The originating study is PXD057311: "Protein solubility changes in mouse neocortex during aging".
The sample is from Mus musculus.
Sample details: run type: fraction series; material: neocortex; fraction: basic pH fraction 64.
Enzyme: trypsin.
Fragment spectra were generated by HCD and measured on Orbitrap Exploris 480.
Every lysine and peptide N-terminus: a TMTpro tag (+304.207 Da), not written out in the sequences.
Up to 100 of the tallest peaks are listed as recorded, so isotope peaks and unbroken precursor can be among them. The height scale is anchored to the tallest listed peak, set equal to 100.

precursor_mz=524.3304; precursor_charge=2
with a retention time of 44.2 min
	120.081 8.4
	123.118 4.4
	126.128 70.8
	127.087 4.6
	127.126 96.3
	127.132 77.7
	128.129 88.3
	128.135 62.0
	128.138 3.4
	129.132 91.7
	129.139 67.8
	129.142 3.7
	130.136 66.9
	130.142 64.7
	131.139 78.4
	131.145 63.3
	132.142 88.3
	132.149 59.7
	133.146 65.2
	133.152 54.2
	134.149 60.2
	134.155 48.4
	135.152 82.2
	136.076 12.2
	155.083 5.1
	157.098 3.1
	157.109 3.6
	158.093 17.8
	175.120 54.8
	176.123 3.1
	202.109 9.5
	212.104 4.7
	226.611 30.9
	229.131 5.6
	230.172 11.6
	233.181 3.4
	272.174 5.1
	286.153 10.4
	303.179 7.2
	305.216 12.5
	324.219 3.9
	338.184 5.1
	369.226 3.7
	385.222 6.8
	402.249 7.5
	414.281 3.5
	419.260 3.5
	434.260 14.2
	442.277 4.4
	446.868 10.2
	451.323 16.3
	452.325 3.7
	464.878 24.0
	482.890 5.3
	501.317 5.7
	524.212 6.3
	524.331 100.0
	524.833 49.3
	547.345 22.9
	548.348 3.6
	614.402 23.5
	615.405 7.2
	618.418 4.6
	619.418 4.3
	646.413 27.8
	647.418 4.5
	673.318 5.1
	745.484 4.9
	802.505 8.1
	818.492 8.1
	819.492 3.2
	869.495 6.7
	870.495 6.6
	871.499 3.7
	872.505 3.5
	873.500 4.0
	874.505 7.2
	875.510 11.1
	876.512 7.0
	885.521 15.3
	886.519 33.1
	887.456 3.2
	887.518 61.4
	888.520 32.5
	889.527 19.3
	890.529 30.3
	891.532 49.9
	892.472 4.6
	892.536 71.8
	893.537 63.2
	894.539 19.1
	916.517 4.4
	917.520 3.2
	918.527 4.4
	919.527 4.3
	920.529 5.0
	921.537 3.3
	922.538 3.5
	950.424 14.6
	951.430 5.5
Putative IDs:
1. ELVVGAR	0.99
Modifications: only the fixed ones
Monoisotopic mass: 1046.6409 Da
Error: +5.1 ppm
Matched intensity: 70%
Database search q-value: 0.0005
Neutral mass: 1046.646 Da
Matched peaks:
- y1, 175.120
- y3, 303.179
- y4, 402.249
- y5, 501.317
- y6, 614.402
- b1, 434.260
- b2, 547.345
- b3, 646.413
- b4, 745.484
- b5, 802.505
- y1-H2O, 157.109
- y1-NH3, 158.093
- y2-NH3, 229.131
- y3-NH3, 286.153
- y4-NH3, 385.222
- a3, 618.418
- p^2, 524.331
- cleaved tag, 305.216
- reporter ion, 126.128
- reporter ion, 127.126
- reporter ion, 127.132
- reporter ion, 128.129
- reporter ion, 128.135
- reporter ion, 128.138
- reporter ion, 129.132
- reporter ion, 129.139
- reporter ion, 129.142
- reporter ion, 130.136
- reporter ion, 130.142
- reporter ion, 131.139
- reporter ion, 131.145
- reporter ion, 132.142
- reporter ion, 132.149
- reporter ion, 133.146
- reporter ion, 133.152
- reporter ion, 134.149
- reporter ion, 134.155
- reporter ion, 135.152
- y1 iso1, 176.123
- p^2 iso1, 524.833
- b2 iso1, 548.348
- y6 iso1, 615.405
- b3 iso1, 647.418